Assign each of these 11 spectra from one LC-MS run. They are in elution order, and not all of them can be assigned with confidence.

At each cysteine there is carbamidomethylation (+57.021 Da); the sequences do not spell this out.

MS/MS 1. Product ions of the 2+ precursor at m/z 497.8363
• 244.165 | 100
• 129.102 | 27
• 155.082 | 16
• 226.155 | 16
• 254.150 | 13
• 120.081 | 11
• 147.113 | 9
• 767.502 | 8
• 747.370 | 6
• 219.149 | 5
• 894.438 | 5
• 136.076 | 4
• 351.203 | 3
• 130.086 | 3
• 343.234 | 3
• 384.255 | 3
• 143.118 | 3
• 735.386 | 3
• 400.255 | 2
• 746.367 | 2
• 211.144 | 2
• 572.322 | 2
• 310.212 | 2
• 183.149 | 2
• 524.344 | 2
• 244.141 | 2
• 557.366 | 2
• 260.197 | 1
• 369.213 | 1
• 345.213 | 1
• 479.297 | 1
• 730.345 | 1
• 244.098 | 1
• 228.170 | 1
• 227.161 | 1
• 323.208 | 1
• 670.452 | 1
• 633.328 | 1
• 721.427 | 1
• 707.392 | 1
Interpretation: VKPLVITPK
Match probability: 0.90
Peak identities: 244.165 [y2] | 129.102 [y1-H2O] | 226.155 [y2-H2O] | 147.113 [y1] | 767.502 [y7] | 130.086 [y1-NH3] | 384.255 [y7²⁺] | 211.144 [b2-NH3] | 310.212 [internal PLV] | 524.344 [internal PLVIT] | 557.366 [y5] | 345.213 [y3] | 228.170 [b2] | 670.452 [y6]

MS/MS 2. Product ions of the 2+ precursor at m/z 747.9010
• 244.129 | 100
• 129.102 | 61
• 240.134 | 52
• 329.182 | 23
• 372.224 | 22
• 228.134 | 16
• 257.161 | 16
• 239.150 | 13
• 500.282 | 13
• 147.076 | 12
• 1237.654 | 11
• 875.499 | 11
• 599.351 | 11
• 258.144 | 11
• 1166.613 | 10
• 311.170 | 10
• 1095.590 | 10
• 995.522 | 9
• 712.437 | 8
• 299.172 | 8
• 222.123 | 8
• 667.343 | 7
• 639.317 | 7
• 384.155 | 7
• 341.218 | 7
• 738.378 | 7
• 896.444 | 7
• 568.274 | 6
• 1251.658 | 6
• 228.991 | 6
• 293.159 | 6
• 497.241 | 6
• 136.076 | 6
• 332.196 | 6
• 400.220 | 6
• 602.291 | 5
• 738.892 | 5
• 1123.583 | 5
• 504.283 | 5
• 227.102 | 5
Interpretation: DKVNYVKSWLDK
Match probability: 0.40
Peak identities: 244.129 [b2] | 129.102 [y1-H2O] | 875.499 [y7] | 1251.658 [y10] | 136.076 [imm(Y)] | 602.291 [b5-H2O] | 738.892 [p-H2O²⁺] | 227.102 [b2-NH3]

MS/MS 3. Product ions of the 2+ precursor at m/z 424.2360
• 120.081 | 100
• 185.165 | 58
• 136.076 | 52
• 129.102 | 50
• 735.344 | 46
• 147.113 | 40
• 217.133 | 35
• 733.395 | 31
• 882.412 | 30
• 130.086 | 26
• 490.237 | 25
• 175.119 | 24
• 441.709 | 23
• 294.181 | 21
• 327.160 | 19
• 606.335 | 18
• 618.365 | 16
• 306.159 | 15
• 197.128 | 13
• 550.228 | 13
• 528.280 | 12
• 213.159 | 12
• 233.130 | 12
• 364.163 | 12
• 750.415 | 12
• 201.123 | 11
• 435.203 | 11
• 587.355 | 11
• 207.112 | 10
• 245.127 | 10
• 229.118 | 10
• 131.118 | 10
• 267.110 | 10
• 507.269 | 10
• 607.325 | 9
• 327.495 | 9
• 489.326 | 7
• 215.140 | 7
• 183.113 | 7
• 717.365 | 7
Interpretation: unidentified

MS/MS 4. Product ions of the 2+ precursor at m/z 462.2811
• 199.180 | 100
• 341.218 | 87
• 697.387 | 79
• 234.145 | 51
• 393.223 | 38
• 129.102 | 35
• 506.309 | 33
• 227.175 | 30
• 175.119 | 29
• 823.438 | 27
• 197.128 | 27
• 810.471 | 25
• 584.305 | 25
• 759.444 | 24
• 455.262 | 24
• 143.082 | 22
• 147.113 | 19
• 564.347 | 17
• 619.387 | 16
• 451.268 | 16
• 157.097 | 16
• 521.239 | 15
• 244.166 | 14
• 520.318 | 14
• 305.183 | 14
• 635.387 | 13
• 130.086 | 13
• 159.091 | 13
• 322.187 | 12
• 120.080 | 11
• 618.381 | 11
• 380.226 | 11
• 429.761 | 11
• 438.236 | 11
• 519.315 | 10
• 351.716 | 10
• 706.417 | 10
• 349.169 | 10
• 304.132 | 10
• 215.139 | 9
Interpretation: LLIENPPK
Match probability: 0.99
Peak identities: 199.180 [a2] | 341.218 [y3] | 697.387 [y6] | 129.102 [y1-H2O] | 227.175 [b2] | 810.471 [y7] | 584.305 [y5] | 759.444 [b7-H2O] | 455.262 [y4] | 147.113 [y1] | 244.166 [y2] | 130.086 [y1-NH3] | 438.236 [y4-NH3]

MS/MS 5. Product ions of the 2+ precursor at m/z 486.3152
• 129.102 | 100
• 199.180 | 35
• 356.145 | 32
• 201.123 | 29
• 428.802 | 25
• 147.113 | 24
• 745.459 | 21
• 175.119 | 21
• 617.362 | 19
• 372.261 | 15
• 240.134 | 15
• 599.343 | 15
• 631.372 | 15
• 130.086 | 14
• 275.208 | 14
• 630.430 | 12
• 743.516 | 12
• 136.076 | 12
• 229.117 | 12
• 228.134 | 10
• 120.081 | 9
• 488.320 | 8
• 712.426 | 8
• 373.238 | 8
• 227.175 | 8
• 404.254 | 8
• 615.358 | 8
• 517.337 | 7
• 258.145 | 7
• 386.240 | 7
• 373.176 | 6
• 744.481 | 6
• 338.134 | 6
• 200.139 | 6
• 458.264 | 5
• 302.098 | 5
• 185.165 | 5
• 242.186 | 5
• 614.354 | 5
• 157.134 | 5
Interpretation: IIKESLIR
Match probability: 0.85
Peak identities: 199.180 [a2] | 745.459 [y6] | 175.119 [y1] | 617.362 [y5] | 488.320 [y4] | 227.175 [b2] | 458.264 [internal IKES]

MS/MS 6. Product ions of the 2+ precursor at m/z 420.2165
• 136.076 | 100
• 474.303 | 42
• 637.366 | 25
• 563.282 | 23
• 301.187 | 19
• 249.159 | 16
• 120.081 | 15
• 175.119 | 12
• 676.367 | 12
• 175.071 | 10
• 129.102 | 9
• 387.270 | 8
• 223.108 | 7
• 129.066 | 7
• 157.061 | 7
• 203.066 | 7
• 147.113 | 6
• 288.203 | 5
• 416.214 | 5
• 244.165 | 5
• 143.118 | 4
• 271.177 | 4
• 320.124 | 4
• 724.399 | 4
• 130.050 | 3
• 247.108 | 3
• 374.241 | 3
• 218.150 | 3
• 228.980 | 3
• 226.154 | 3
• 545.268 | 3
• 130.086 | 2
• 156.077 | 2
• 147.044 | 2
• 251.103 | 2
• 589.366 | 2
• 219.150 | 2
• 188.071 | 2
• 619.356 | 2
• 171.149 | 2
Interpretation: YLFDGPK
Match probability: 0.98
Peak identities: 136.076 [imm(Y)] | 563.282 [y5] | 301.187 [y3] | 249.159 [a2] | 120.081 [imm(F)] | 676.367 [y6] | 129.102 [y1-H2O] | 147.113 [y1] | 416.214 [y4] | 244.165 [y2] | 320.124 [internal FDG] | 226.154 [y2-H2O] | 545.268 [y5-H2O] | 130.086 [y1-NH3]

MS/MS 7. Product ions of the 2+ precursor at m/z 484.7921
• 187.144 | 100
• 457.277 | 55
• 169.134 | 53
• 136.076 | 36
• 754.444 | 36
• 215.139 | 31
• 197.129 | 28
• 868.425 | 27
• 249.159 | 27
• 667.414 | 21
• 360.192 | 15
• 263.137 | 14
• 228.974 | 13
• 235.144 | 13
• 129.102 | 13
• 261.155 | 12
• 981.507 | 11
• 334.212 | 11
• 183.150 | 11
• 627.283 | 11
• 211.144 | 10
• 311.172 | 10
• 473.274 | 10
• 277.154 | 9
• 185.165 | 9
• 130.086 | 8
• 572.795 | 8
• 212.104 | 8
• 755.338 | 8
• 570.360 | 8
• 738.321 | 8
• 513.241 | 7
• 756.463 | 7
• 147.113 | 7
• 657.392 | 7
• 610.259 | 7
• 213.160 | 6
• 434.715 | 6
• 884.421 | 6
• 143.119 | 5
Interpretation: TLSPLPNVK
Match probability: 0.90
Peak identities: 187.144 [a2] | 457.277 [y4] | 754.444 [y7] | 215.139 [b2] | 197.129 [b2-H2O] | 667.414 [y6] | 129.102 [y1-H2O] | 334.212 [y6²⁺] | 183.150 [internal PL-CO] | 211.144 [internal PL] | 311.172 [internal PNV] | 130.086 [y1-NH3] | 212.104 [internal PN] | 570.360 [y5] | 147.113 [y1]

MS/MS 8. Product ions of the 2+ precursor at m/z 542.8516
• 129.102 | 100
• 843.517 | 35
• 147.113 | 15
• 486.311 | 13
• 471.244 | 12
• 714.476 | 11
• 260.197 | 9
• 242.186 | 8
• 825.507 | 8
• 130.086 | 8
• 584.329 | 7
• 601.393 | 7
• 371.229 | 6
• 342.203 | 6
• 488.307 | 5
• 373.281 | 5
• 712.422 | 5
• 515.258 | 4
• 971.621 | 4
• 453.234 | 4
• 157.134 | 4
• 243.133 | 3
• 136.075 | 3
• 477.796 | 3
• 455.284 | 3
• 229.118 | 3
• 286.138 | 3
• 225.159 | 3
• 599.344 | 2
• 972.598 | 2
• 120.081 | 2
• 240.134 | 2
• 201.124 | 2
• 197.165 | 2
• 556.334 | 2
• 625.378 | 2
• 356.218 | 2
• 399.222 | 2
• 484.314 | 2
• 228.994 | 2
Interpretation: LIEDLKILK
Match probability: 0.95
Peak identities: 129.102 [y1-H2O] | 147.113 [y1] | 486.311 [y8²⁺] | 471.244 [b4] | 260.197 [y2] | 242.186 [y2-H2O] | 825.507 [b7] | 130.086 [y1-NH3] | 584.329 [b5] | 373.281 [y3] | 712.422 [b6] | 971.621 [y8] | 453.234 [b4-H2O] | 477.796 [y8-NH3²⁺] | 556.334 [a5] | 356.218 [b3]

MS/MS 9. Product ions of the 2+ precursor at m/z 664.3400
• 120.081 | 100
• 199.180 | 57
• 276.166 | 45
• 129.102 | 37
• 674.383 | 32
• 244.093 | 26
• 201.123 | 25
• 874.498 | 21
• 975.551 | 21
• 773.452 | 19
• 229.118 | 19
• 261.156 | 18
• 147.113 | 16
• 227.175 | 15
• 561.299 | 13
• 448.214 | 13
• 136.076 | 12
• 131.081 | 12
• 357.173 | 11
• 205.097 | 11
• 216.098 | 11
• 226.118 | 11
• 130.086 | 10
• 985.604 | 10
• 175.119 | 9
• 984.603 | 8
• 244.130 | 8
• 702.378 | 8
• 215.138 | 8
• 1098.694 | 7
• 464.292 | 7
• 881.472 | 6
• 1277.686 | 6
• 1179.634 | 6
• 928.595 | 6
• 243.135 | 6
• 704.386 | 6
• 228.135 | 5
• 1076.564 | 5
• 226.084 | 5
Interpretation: none found

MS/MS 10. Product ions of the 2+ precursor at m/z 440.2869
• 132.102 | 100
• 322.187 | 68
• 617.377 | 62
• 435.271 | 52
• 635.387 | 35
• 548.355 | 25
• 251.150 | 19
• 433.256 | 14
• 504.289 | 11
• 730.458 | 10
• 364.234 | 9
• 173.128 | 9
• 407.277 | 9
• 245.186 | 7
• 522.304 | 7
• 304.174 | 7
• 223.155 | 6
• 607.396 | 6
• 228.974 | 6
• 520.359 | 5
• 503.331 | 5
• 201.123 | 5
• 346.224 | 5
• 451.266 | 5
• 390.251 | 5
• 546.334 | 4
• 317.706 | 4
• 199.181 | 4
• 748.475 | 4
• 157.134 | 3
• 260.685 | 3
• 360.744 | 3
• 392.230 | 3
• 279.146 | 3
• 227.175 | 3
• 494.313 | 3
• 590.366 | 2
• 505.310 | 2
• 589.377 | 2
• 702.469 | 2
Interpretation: AIHLLSLL
Match probability: 0.80
Peak identities: 132.102 [y1] | 322.187 [b3] | 617.377 [b6-H2O] | 435.271 [b4] | 635.387 [b6] | 548.355 [b5] | 251.150 [internal IH] | 730.458 [b7-H2O] | 364.234 [internal IHL] | 173.128 [internal LS-CO] | 407.277 [a4] | 245.186 [y2] | 304.174 [b3-H2O] | 223.155 [internal IH-CO] | 607.396 [a6] | 520.359 [a5] | 201.123 [internal LS] | 451.266 [internal HLLS] | 748.475 [b7] | 157.134 [a2] | 227.175 [y2-H2O]

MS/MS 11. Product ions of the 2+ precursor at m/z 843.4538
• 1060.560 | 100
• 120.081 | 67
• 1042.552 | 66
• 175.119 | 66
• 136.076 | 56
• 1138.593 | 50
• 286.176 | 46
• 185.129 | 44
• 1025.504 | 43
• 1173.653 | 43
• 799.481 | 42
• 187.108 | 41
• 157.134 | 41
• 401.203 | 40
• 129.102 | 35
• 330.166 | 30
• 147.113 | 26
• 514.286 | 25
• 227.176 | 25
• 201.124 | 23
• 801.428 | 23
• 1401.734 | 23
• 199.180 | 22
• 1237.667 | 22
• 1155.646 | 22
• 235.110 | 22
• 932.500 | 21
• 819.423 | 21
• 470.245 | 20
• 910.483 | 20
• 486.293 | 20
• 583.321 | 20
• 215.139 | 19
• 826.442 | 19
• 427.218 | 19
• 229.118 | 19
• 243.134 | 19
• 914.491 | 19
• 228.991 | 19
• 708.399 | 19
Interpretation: SVVYVIDAMISFVSR
Match probability: 0.95
Peak identities: 120.081 [imm(F)] | 175.119 [y1] | 136.076 [imm(Y)] | 1138.593 [y10] | 286.176 [b3] | 1025.504 [y9] | 187.108 [b2] | 1237.667 [y11] | 910.483 [y8] | 708.399 [y6]

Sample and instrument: Protease used: trypsin. Instrument: Orbitrap Exploris 480; fragmentation: HCD.